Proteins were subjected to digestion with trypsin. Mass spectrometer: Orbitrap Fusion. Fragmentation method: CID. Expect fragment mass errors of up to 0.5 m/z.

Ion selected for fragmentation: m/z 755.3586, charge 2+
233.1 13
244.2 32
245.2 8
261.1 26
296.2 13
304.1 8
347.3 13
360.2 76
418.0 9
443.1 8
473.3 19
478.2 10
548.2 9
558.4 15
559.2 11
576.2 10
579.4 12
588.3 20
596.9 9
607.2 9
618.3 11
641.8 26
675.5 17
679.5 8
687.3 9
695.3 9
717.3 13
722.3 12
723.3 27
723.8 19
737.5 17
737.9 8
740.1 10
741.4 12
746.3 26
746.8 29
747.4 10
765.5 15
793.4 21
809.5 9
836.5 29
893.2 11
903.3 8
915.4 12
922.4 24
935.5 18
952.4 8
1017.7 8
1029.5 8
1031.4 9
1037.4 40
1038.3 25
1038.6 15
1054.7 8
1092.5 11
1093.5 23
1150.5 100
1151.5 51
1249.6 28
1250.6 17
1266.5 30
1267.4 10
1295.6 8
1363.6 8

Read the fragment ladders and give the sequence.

Neutral precursor mass: 1508.703 Da, from m/z 755.3586 at charge 2+.

y series, C-terminal residue first, counted from water plus a proton (19.018):
y(n) 347.3: +328.3 = a gap that this step does not resolve
y(n) 478.2: +130.9 = M
y(n) 722.3: +244.1 = possibly D + E, or F + P, or L/I + M, or M(+15.99) + P (order not shown)
y(n) 793.4: +71.1 = A
y(n) 922.4: +129.0 = E
y(n) 1037.4: +115.0 = D
y(n) 1150.5: +113.1 = L/I
y(n) 1249.6: +99.1 = V
From the last y ion to the whole peptide (MH+): 260.1 = possibly E + M, or F + L/I, or L/I + M(+15.99), or P + Y (order not shown)

For the b series, read from the N-terminus and start from a proton (1.007):
b2 261.1: +260.1 = possibly E + M, or F + L/I, or L/I + M(+15.99), or P + Y (order not shown)
b3 360.2: +99.1 = V
b4 473.3: +113.1 = L/I
b5 588.3: +115.0 = D
b6 717.3: +129.0 = E
b(n) 903.3: +186.0 = possibly W, or A + D, or E + G, or S + V (order not shown)
b(n) 1363.6: +460.3 = a gap that this step does not resolve
What is left from the last b ion to MH+ less water: 128.1 = K/Q

Given the precursor mass, the b ion at 903.3 and the y ion at 722.3 break bonds that are 114.9 apart: D
Given the precursor mass, the b ion at 903.3 and the y ion at 478.2 break bonds that are 129.2 apart: E
Given the precursor mass, the b ion at 1363.6 and the y ion at 347.3 break bonds that are 200.2 apart: possibly A + E, or L/I + S, or T + V (order not shown)

These singly charged ions give only part of the sequence: {260.1}VLDEADEM{200.2}(K/Q). I and L are not distinguished.

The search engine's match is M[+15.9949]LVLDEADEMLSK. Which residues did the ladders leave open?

260.1: M[+15.9949]L, 260.119 by calculation
200.2: LS, 200.116 by calculation
Whole peptide: calculated 1508.710 Da, measured 1508.703.

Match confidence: 0.99
Explained peaks:
y10+	1150.5
b3+	360.2
y10+ iso1	1151.5
y9+	1037.4
y11+	1249.6
b2+	261.1
p-H2O++	746.3
y9+ iso1	1038.3
y8+	922.4
y7+	793.4
b5+	588.3
b4+	473.3
y11+ iso1	1250.6
b6+	717.3
y3+	347.3
a2+	233.1
y6+	722.3
y4+	478.2
b12+	1363.6
b8+	903.3